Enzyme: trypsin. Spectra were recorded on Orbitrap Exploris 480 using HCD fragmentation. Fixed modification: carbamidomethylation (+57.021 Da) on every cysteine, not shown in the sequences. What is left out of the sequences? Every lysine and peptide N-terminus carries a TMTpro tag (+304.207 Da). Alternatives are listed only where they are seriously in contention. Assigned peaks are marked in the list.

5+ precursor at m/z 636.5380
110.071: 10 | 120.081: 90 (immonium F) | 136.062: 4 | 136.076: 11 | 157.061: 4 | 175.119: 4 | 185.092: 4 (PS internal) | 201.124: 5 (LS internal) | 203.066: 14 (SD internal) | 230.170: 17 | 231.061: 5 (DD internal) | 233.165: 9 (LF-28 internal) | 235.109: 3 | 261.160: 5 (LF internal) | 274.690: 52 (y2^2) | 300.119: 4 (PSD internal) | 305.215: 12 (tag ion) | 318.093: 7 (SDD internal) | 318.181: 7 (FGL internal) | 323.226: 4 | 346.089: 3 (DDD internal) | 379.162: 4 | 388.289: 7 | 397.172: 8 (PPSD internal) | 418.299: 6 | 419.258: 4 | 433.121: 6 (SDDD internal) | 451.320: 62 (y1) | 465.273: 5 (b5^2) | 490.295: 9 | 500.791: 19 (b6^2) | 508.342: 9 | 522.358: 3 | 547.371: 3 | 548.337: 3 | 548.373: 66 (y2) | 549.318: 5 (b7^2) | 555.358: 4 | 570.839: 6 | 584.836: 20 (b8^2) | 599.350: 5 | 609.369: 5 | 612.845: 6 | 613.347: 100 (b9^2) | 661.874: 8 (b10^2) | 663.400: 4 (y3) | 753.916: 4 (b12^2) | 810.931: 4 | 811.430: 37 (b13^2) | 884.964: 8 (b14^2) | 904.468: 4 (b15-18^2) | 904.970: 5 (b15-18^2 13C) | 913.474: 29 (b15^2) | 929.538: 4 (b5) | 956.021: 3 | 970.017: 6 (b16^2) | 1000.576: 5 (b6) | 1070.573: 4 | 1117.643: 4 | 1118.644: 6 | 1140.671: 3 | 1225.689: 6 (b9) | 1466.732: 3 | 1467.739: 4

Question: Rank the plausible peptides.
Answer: ERIPEAPAGPPSDFGLFLSDDDPK
Confidence in the match: 0.99

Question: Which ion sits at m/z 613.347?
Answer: Peak at m/z 613.347, assigned b9^2: the first 9 residues (ERIPEAPAG), charge 2+.

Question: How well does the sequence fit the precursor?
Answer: Compared with the calculated m/z (636.5369), the error amounts to +1.8 ppm.

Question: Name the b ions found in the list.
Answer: b5, b6, b7, b8, b9, b10, b12, b13, b14, b15 and b16.

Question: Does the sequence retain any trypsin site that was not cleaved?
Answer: 1: after R2.